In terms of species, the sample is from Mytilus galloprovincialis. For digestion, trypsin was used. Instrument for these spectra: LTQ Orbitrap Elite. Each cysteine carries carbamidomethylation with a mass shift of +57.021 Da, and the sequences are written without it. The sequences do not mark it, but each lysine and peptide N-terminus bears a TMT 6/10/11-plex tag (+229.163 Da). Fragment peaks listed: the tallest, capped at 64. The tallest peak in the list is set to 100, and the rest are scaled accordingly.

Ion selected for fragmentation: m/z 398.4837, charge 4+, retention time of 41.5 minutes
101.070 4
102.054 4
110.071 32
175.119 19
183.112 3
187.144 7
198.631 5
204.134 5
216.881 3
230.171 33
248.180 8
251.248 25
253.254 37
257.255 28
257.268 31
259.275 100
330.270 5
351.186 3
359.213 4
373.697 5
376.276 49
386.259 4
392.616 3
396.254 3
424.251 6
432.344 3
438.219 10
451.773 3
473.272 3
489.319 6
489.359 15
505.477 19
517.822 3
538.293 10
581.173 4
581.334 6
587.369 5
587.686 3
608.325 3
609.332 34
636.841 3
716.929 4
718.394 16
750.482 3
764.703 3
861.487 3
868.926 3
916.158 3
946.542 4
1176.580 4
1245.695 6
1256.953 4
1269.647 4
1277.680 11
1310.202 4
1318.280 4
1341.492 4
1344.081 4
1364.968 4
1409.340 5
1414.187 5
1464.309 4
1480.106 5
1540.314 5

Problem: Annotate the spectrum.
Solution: {"y1 +K": 376.28, "y2 +I": 489.36, "b2 +GH": 424.25, "b3 +N": 538.29, "b4 +A": 609.33, "b5++ +H": 373.70, "b6++ +E": 438.22, "b9++ +QVI": 608.33, "a2": 396.25, "a4": 581.33, "Q immonium": 101.07, "E immonium": 102.05, "H immonium": 110.07, "whole tag": 230.17}

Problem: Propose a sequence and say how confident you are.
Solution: GHNAHEQVIK
Assignment confidence: 99%
Also possible: none found

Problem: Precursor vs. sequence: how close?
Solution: Taking 398.4834 as the calculated m/z, the error equals +0.8 ppm.

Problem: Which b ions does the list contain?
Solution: b2, b3, b4, b5, b6 and b9.

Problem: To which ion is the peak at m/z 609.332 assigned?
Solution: m/z 609.332 is due to b4, that is, the first 4 residues (GHNA), charge 1+.